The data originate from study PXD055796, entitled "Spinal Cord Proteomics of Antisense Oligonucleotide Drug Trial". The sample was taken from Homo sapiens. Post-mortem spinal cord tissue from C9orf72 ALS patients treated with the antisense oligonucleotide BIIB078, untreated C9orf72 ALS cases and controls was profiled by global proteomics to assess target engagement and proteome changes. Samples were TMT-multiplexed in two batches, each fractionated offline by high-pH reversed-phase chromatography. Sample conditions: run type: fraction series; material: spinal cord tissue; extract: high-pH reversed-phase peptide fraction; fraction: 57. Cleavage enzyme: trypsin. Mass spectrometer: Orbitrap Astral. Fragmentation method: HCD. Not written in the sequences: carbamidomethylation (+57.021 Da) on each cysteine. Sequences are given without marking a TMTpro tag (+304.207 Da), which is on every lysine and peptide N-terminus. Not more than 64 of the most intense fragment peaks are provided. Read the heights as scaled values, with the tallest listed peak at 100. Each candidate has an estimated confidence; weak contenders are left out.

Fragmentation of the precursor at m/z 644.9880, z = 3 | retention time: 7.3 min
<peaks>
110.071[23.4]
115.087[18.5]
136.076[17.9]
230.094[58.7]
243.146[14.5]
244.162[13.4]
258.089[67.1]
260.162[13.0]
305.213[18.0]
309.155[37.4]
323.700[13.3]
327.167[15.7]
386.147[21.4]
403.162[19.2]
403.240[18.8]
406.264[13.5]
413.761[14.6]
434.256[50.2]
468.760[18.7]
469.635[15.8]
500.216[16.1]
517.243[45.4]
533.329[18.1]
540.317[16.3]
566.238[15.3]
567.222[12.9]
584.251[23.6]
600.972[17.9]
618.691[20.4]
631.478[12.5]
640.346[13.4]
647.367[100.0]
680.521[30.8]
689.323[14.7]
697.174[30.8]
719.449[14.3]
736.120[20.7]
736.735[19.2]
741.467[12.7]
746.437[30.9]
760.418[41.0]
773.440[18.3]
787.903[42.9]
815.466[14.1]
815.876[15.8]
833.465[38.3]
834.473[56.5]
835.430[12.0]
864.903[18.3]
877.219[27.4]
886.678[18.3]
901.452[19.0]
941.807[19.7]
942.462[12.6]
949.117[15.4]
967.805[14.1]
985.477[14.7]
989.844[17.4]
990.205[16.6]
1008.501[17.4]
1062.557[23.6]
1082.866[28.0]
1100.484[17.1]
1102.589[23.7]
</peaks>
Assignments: y2 260.162 | whole tag 305.213 | int PTQ-H2O 309.155 | int PTQ 327.167 | int QPC 386.147 | y3-NH3 403.162 | a1 406.264 | b1 434.256 | y4-NH3 500.216 | y4 517.243 | b2 533.329 | int PCPTQ 584.251 | b3 647.367 | b4 746.437 | b5 833.465 | y9 1100.484
ID: EVNVSPCPTQPCQL, probability 0.99
Mods: only the fixed ones | Theoretical neutral mass: 1931.9406 Da | Mass error: +0.8 ppm | Explained intensity: 32% | From protein: NPC intracellular cholesterol transporter 2 (NPC2, P61916) | Species: Homo sapiens | Observed mass: 1931.942 Da | Specificity: one end was not made by the enzyme | Residues the ladder does not order: P6-Q10, P11-C12, Q13-L14